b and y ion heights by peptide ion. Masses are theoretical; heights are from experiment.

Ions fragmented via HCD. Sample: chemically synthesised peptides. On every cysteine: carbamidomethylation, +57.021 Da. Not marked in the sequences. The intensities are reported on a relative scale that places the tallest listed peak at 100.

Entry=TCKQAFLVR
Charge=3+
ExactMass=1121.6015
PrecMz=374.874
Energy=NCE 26
m/z, int, Ion
175.119, 22, y1
194.139, 4, y3++
259.623, 2, b4++
262.086, 9, b2
267.674, 5, y4++
274.187, 47, y2
295.142, 4, b5++
368.676, 1, b6++
387.271, 100, y3
390.181, 5, b3
425.218, 1, b7++
431.269, 13, y7++
511.284, 22, y8++
518.239, 8, b4
534.340, 47, y4
589.276, 10, b5
605.377, 27, y5
733.436, 25, y6
736.345, 3, b6

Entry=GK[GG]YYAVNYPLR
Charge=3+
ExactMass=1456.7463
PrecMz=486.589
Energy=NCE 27
m/z, int, Ion
175.119, 8, y1
193.132, 8, y3++
274.663, 4, y4++
288.203, 5, y2
300.167, 5, b2
331.685, 1, y5++
349.169, 4, b5++
381.219, 1, y6++
385.256, 82, y3
398.703, 1, b6++
463.230, 10, b3
548.319, 44, y4
626.293, 11, b4
662.362, 100, y5
697.330, 67, b5
761.430, 12, y6
796.399, 17, b6
832.468, 5, y7
910.442, 15, b7

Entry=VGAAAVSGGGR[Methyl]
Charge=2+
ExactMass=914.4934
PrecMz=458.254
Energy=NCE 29
m/z, int, Ion
157.097, 27, b2
189.135, 2, y1
228.134, 37, b3
273.653, 2, y6++
299.171, 17, b4
303.178, 3, y3
344.690, 1, y8++
360.199, 29, y4
370.208, 30, b5
447.231, 100, y5
469.277, 4, b6
546.299, 75, y6
617.337, 70, y7
688.374, 34, y8
759.411, 11, y9
816.432, 26, y10

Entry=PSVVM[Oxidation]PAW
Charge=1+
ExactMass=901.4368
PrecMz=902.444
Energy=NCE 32
m/z, int, Ion
185.092, 40, b2
284.160, 81, b3
373.187, 98, y3
383.229, 100, b4
520.222, 67, y4
530.264, 94, b5
698.354, 32, b7

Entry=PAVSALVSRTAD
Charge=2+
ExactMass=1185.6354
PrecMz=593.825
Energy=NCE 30
m/z, int, Ion
169.097, 97, b2
268.166, 41, b3
355.198, 12, b4
426.235, 18, b5
441.264, 5, b9++
491.788, 14, b10++
527.306, 8, b11++
539.319, 14, b6
549.263, 31, y5
638.387, 4, b7
648.331, 46, y6
761.415, 47, y7
832.452, 36, y8
919.484, 100, y9
1018.553, 51, y10
1089.590, 26, y11

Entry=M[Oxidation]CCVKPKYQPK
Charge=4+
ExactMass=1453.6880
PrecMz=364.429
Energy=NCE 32
m/z, int, Ion
122.586, 2, y2++
147.113, 32, y1
244.166, 100, y2
254.150, 8, y6+++
268.147, 4, y4++
308.073, 8, b2
329.871, 8, y8+++
332.195, 6, y5++
380.721, 94, y6++
383.215, 20, y9+++
444.769, 19, y7++
468.104, 5, b3
494.303, 9, y8++
535.287, 45, y4
574.318, 5, y9++
663.382, 36, y5
760.435, 38, y6

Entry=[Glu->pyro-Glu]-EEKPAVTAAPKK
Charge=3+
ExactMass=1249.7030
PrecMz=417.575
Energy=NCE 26
m/z, int, Ion
147.113, 6, y1
186.634, 3, y3++
222.152, 9, y4++
257.671, 11, y5++
269.137, 2, b5++
275.208, 5, y2
308.195, 38, y6++
318.671, 1, b6++
357.729, 2, y7++
369.195, 14, b7++
372.261, 69, y3
404.714, 1, b8++
441.774, 7, y9++
443.298, 52, y4
466.230, 7, b4
505.821, 1, y10++
514.335, 66, y5
537.267, 100, b5
552.806, 1, b11++
615.382, 67, y6
636.335, 72, b6
714.451, 3, y7
737.383, 12, b7
785.488, 1, y8
808.420, 10, b8
879.457, 1, b9

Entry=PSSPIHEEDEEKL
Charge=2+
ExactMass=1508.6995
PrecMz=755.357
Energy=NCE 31
m/z, int, Ion
185.092, 32, b2
260.197, 82, y2
272.124, 34, b3
369.177, 12, b4
389.239, 26, y3
482.261, 35, b5
514.730, 17, y8++
518.282, 21, y4
561.241, 9, b10++
619.320, 25, b6
619.799, 51, y10++
625.762, 17, b11++
633.309, 8, y5
663.315, 66, y11++
689.810, 77, b12++
706.831, 24, y12++
748.362, 18, b7
762.352, 13, y6
877.405, 16, b8
891.394, 36, y7
992.432, 37, b9
1028.453, 60, y8
1121.475, 41, b10
1141.537, 9, y9
1238.590, 47, y10
1250.517, 100, b11
1325.622, 17, y11
1412.654, 7, y12

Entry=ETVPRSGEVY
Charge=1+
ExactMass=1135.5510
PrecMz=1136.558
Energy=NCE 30
m/z, int, Ion
231.098, 3, b2
330.166, 3, b3
583.320, 30, b5
670.352, 9, b6
710.347, 4, y6
727.373, 8, b7
807.400, 51, y7
856.416, 75, b8
906.468, 9, y8
955.484, 42, b9
1007.516, 100, y9

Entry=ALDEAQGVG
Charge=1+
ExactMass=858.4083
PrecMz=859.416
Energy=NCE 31
m/z, int, Ion
175.108, 20, y2
185.128, 50, b2
300.155, 92, b3
360.188, 58, y4
429.198, 100, b4
500.235, 74, b5
685.315, 80, b7

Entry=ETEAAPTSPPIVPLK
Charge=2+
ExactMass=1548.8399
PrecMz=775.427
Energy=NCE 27
m/z, int, Ion
147.113, 1, y1
231.098, 4, b2
357.250, 20, y3
360.140, 6, b3
431.177, 12, b4
456.318, 3, y4
502.214, 18, b5
524.824, 14, y10++
560.342, 2, y11++
763.508, 15, y7
787.347, 2, b8
850.540, 5, y8
951.587, 3, y9
1048.640, 100, y10
1119.677, 12, y11
1190.714, 5, y12
1193.605, 2, b12
1319.757, 1, y13